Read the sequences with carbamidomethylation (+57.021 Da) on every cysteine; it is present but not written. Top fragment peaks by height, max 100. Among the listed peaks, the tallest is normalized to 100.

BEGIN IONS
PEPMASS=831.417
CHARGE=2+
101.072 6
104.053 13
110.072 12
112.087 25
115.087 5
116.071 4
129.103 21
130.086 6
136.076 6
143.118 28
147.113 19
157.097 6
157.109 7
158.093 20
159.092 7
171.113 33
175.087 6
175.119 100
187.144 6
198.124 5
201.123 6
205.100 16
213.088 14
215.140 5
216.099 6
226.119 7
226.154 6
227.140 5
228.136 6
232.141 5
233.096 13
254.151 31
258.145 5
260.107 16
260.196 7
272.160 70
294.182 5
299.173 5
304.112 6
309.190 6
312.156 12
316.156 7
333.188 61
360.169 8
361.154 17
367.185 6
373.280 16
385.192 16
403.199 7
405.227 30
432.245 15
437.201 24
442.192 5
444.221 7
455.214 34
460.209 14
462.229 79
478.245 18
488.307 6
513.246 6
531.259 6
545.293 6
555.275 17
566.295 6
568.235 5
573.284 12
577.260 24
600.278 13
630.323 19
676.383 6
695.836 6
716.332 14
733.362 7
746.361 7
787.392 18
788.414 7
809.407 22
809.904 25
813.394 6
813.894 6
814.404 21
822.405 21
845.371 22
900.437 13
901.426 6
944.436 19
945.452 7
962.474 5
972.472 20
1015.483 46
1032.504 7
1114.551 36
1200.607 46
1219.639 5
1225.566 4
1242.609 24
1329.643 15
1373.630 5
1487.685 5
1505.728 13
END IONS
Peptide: GLTMQVAVERDETGR [very high, 99%]
Matched intensity: 61%; Cleavages seen: 11 of 14; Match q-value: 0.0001; Source protein: Fatty acid synthase subunit beta (cel-2, V5IMJ4); Precursor neutral mass: 1660.819 Da; Stretches of unproven order: G1-L2, A7-E9
What each peak is: 101.072 (imm Q) | 104.053 (imm M) | 112.087 (imm R-NH3) | 143.118 (a2) | 157.109 (y1-H2O) | 158.093 (y1-NH3) | 171.113 (b2) | 175.119 (y1) | 187.144 (internal-LT-CO) | 205.100 (internal-TM-CO) | 215.140 (internal-LT) | 228.136 (internal-QV) | 232.141 (y2) | 233.096 (internal-TM) | 254.151 (b3-H2O) | 260.107 (internal-MQ) | 272.160 (b3) | 299.173 (internal-QVA) | 316.156 (y3-NH3) | 333.188 (y3) | 361.154 (internal-TMQ) | 385.192 (b4-H2O) | 403.199 (b4) | 444.221 (y4-H2O) | 462.229 (y4) | 513.246 (b5-H2O) | 531.259 (b5) | 566.295 (y10++) | 577.260 (y5) | 630.323 (b6) | 695.836 (y12++) | 716.332 (y6-NH3) | 733.362 (y6) | 746.361 (y13++) | 822.405 (parent-H2O++) | 845.371 (y7-NH3) | 944.436 (y8-NH3) | 1015.483 (y9-NH3) | 1032.504 (y9) | 1114.551 (y10-NH3) | 1200.607 (b11) | 1242.609 (y11-NH3) | 1329.643 (b12) | 1373.630 (y12-NH3)

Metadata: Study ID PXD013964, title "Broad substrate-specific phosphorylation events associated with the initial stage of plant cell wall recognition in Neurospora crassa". Sample species: Neurospora crassa. Conditions of this sample: strain: FGSC 2489; genotype: wild type; medium: Vogel's salts, pre-grown on 2% sucrose; treatment: glucomannodextrins; dose: 2 mM; time: 2 minute. The digest was prepared with trypsin. Spectrometer: Q Exactive.